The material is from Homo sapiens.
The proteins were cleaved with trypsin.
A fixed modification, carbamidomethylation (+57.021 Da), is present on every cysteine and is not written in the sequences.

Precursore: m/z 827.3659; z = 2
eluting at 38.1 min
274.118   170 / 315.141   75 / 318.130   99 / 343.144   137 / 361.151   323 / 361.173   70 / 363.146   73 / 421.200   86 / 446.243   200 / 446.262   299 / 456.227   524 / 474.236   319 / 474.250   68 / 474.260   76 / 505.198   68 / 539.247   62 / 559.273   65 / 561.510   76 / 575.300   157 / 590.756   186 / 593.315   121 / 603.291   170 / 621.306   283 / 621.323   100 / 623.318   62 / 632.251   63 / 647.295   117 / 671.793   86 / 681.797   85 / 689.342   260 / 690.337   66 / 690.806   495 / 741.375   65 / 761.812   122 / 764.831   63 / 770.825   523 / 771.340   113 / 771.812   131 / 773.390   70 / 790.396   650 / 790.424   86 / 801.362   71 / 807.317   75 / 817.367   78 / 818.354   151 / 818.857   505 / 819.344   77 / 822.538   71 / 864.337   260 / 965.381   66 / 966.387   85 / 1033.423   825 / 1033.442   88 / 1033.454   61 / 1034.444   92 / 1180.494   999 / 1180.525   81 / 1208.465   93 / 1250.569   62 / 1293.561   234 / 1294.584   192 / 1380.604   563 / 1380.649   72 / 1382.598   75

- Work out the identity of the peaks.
  446.262 [y4], 575.300 [y5], 689.342 [y6], 790.396 [y7], 1033.423 [y8], 1180.494 [y9], 590.756 [y9^2], 1293.561 [y10], 647.295 [y10^2], 1380.604 [y11], 690.806 [y11^2], 770.825 [y12^2], 274.118 [b2], 361.151 [b3], 474.236 [b4], 621.306 [b5], 864.337 [b6], 965.381 [b7], 1208.465 [b9], 681.797 [y11-18^2], 761.812 [y12-18^2], 343.144 [b3-18], 456.227 [b4-18], 603.291 [b5-18], 446.243 [a4], 818.354 [precursor-18^2], 818.857 [precursor-17^2]

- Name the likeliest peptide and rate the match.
  LCSLFY(+79.97)TNEEVAK (high, 99%)

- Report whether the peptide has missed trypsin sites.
  Missed cleavages: none.

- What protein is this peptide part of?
  Matrin-3 (MATR3, P43243), residues 805 to 817.

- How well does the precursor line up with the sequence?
  +0.9 ppm, based on a calculated m/z of 827.3651.